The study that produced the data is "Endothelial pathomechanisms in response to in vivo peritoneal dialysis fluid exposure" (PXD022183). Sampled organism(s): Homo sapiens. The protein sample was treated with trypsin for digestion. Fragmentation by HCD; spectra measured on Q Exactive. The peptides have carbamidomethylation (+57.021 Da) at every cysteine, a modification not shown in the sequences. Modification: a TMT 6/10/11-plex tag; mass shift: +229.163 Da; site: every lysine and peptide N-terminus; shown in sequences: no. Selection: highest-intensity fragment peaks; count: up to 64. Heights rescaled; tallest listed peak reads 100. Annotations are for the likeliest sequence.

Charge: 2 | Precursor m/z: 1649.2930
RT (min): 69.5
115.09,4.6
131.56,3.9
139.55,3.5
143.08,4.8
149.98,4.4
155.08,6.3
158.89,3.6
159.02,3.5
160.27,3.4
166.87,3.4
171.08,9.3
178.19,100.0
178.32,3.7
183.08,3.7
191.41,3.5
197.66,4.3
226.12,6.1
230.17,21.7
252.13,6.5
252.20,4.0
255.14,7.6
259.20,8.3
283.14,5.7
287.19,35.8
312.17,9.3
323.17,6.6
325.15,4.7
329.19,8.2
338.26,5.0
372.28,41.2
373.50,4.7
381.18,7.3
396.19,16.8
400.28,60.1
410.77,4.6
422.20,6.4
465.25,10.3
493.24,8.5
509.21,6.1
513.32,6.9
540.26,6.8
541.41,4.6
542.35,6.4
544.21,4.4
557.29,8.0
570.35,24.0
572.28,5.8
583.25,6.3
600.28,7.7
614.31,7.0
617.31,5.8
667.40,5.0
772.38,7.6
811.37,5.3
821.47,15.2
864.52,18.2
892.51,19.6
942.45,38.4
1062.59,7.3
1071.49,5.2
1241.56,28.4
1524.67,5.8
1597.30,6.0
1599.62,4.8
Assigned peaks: y3 329.19, y5 557.29, y6 614.31, y8 772.38, y10 942.45, y11 1071.49, y13 1241.56, y16 1524.67, y17++ 811.37, b1 287.19, b2 400.28, b3 513.32, b4 570.35, b5 667.40, b7 821.47, b8 892.51, b10 1062.59, y2-NH3 255.14, y3-NH3 312.17, y5-NH3 540.26, a1 259.20, a2 372.28, a4 542.35, a8 864.52, P(ox)G-CO internal 143.08, GP internal 155.08, P(ox)G internal 171.08, PQ internal 226.12, GPP internal 252.13, GPQ internal 283.14, PPGA internal 323.17, PPGE internal 381.18, P(ox)GPQ internal 396.19, P(ox)GPPG internal 422.20, P(ox)GPPGA internal 493.24, P(ox)GPQGF internal 600.28, whole tag 230.17
Assignment: GLP(ox)GPPGAP(ox)GPQGFQGPPGEP(ox)GEP(ox)GASGPMGPR
P(correct): 0.75
Other possibilities: something unlisted (prob. 0.25)
Neutral mass: 3296.571 Da